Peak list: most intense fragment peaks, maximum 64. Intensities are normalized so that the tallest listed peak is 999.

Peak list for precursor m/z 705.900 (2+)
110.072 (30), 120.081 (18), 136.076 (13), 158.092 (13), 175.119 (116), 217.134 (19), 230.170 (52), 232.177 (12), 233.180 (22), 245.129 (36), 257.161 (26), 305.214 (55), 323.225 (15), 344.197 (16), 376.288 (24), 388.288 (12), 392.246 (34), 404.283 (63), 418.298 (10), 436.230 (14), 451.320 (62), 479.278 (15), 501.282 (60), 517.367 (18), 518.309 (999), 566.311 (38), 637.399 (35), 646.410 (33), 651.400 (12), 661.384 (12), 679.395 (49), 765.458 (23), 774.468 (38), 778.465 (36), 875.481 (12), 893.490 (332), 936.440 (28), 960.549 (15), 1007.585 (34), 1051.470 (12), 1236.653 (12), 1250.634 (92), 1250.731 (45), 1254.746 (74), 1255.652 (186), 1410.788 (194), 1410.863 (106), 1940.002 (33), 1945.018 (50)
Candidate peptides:
1) [TMTpro]-SSSIVDPFVR - confident
Molecular formula: C57[13C]7H104N14[15N]2O19; Theoretical neutral mass: 1409.7839 Da; Share of listed intensity explained: 64%; Bonds covered: 7 of 9; Stretches of unproven order: P7-V9
Peaks accounted for:
- 175.119: y1+
- 518.309: y4+
- 392.246: b1+
- 479.278: b2+
- 566.311: b3+
- 679.395: b4+
- 778.465: b5+
- 893.490: b6+
- 158.092: y1-NH3+
- 257.161: y2-NH3+
- 501.282: y4-NH3+
- 661.384: b4-H2O+
- 875.481: b6-H2O+
- 651.400: a4+
- 1410.788: precursor+
- 217.134: int PF-CO
- 245.129: int PF
- 344.197: int PFV
- 120.081: Imm-F
- 305.214: intact tag

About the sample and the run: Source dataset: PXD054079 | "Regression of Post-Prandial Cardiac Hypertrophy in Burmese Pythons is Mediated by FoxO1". The biological material was derived from Python bivittatus. Sample conditions: material: heart ventricle tissue; mixed: pooled feeding timepoints (TMT multiplex). Digestion of the proteins employed trypsin. Spectra from Q Exactive HF-X. The peak lists were processed by MaxQuant, which moves fragments of known charge to their 1+ m/z.